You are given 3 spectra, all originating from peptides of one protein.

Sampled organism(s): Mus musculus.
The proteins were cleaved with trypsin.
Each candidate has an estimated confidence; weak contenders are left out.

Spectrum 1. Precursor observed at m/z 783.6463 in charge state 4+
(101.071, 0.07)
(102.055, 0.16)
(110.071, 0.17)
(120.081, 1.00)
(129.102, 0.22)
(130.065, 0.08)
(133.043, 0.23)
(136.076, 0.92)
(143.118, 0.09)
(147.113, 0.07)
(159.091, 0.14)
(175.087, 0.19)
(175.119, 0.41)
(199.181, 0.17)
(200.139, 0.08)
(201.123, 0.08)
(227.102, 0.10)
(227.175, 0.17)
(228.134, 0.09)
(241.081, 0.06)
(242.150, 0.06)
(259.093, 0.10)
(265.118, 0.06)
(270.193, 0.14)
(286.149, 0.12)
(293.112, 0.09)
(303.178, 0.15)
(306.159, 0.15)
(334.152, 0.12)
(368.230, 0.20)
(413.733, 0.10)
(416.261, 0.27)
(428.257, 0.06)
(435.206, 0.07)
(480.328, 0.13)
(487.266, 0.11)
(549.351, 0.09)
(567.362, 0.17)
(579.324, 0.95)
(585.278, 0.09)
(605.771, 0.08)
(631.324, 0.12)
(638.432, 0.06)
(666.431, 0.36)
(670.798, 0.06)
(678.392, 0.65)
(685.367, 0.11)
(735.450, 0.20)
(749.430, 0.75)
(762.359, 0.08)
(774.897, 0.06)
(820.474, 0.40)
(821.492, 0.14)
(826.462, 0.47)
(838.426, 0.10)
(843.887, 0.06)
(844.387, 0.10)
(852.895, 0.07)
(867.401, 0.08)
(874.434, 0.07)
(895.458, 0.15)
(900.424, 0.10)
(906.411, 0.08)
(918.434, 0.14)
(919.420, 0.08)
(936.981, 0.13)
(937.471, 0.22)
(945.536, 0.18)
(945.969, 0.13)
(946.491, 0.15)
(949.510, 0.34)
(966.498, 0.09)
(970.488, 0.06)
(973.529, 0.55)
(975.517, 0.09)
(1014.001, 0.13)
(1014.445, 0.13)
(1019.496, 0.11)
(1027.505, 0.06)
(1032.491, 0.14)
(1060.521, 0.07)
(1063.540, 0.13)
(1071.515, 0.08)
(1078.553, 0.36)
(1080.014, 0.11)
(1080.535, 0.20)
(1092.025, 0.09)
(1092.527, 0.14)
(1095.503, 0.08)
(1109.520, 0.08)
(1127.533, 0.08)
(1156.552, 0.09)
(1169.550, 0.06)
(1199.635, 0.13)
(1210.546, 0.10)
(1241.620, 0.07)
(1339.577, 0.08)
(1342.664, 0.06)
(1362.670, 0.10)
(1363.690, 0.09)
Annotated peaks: immonium F = 120.081, y4 = 579.324, immonium Y = 136.076, y6 = 749.430, y5 = 678.392, b8 = 973.529, b7 = 826.462, y1 = 175.119, y7 = 820.474, b6 = 666.431, y9 = 1078.553, y8 = 949.510, y3 = 416.261, immonium C(cam) = 133.043, b16-NH3²⁺ = 937.471, a8 = 945.536, b5 = 567.362, immonium E = 102.055, y2 = 303.178, b15²⁺ = 895.458, b2 = 270.193, b18²⁺ isotope = 1092.527, b4 = 480.328, b16-H2O²⁺ = 936.981, b10 = 1199.635, b16²⁺ = 945.969, y2-NH3 = 286.149, b8²⁺ = 487.266, y18²⁺ = 1080.014, b14²⁺ = 838.426, internal PE = 227.102, internal EE = 259.093, b7²⁺ = 413.733, b5-H2O = 549.351, b19²⁺ = 1156.552, b18²⁺ = 1092.025, internal EY = 293.112, y18-NH3²⁺ = 1071.515, internal LS = 201.123, y10 = 1241.620, immonium Q = 101.071, internal IQ = 242.150, b17²⁺ = 1027.505, internal EE-H2O = 241.081, internal TY = 265.118, y11 = 1342.664, a6 = 638.432
Matches: {"RIPLSVC(cam)FPEYKGQNTYEEAAVYIQR": 0.99}

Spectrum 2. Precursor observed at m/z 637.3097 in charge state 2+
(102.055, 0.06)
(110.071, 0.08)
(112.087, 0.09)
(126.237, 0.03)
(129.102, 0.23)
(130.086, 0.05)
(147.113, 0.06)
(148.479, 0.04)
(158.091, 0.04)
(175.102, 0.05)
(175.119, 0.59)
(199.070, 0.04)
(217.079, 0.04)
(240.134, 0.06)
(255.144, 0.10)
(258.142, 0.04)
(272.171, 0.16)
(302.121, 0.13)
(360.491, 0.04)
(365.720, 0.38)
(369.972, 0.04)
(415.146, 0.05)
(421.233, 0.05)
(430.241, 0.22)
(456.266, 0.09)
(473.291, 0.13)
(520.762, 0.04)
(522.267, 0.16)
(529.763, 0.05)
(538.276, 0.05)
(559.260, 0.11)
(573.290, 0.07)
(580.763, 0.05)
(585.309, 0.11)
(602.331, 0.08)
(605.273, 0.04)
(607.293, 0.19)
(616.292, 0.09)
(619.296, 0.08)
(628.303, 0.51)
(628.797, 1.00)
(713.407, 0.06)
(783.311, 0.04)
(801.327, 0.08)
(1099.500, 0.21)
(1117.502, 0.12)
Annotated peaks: p-NH3²⁺ = 628.797, y1 = 175.119, p-H2O²⁺ = 628.303, y6²⁺ = 365.720, y7²⁺ = 430.241, b10 = 1099.500, y4 = 473.291, y5-NH3 = 585.309, immonium R-NH3 = 112.087, y4-NH3 = 456.266, y5 = 602.331, b7 = 801.327, internal EK-H2O = 240.134, y6-NH3 = 713.407, immonium E = 102.055, y9²⁺ = 538.276, y9-NH3²⁺ = 529.763, y7-H2O²⁺ = 421.233, b4 = 415.146, b2 = 199.070, internal EK = 258.142, b7-H2O = 783.311, y1-NH3 = 158.091
Matches: {"(pyro)-QSSEEKEAARR": 0.99}

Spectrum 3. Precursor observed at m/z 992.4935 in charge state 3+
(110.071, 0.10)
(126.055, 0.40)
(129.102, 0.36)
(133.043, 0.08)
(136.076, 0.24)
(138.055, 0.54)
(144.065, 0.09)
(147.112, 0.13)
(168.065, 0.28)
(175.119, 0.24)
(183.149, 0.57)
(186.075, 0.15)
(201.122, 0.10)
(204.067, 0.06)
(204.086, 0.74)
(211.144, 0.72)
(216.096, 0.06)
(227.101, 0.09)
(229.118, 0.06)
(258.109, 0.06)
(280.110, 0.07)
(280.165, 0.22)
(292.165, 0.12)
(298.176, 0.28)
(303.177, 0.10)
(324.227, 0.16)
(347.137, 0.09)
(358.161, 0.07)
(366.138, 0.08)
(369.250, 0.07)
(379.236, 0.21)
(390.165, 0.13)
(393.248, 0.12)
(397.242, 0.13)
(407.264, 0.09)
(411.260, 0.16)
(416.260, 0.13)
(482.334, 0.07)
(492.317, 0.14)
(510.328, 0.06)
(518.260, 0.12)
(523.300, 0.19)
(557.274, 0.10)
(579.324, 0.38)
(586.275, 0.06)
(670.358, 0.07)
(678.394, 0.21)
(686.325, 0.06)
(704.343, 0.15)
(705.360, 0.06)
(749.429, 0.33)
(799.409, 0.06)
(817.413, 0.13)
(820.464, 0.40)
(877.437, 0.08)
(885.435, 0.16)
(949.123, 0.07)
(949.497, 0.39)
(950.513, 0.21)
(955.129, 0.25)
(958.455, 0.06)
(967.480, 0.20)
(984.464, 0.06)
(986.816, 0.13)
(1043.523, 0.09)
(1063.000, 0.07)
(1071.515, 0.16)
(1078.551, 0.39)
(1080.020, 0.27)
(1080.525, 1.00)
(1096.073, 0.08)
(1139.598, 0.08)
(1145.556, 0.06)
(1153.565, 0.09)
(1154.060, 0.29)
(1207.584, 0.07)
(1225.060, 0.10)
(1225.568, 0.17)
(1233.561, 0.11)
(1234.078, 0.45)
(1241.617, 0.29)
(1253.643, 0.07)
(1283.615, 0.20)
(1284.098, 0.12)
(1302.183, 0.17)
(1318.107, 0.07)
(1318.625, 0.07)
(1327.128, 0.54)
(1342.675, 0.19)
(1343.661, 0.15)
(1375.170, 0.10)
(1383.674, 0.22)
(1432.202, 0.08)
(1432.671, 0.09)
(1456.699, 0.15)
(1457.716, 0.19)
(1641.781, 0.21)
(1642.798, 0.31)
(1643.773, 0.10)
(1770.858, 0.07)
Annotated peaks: b2 = 211.144, a2 = 183.149, y7 = 820.464, y9 = 1078.551, y8 = 949.497, y4 = 579.324, y6 = 749.429, y14 isotope = 1642.798, y10 = 1241.617, internal PLS = 298.176, y18²⁺ = 1080.020, y1 = 175.119, immonium Y = 136.076, internal PLS-H2O = 280.165, y14 = 1641.781, y5 = 678.394, y11 = 1342.675, y20-NH3²⁺ isotope = 1225.568, b4 = 411.260, b3 = 324.227, y15²⁺ = 885.435, y18-NH3²⁺ = 1071.515, y12 = 1456.699, internal PLSVC(cam)F = 704.343, b5-H2O = 492.317, y3 = 416.260, internal PEY = 390.165, internal PLSV = 397.242, p-NH3³⁺ = 986.816, b4-H2O = 393.248, internal PEYK = 518.260, y20²⁺ = 1233.561, internal PLSVC(cam) = 557.274, y2 = 303.177, y20-NH3²⁺ = 1225.060, internal SVC(cam) = 347.137, b9 = 1043.523, y19²⁺ = 1153.565, immonium C(cam) = 133.043, a5 = 482.334, y22-NH3²⁺ = 1318.107, b6 = 670.358, b5 = 510.328, b7-H2O = 799.409, y16-NH3²⁺ = 958.455
Matches: {"IPLSVC(cam)FPEYKGQNTYEEAAVYIQR": 0.99}

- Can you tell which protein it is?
  Guanine nucleotide-binding protein G(z) subunit alpha (Gnaz, O70443).

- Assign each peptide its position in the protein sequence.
  QSSEEKEAARR (5-15), RIPLSVCFPEYKGQNTYEEAAVYIQR (281-306), IPLSVCFPEYKGQNTYEEAAVYIQR (282-306).

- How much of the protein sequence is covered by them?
  Of 355 residues, they cover 37 (10%).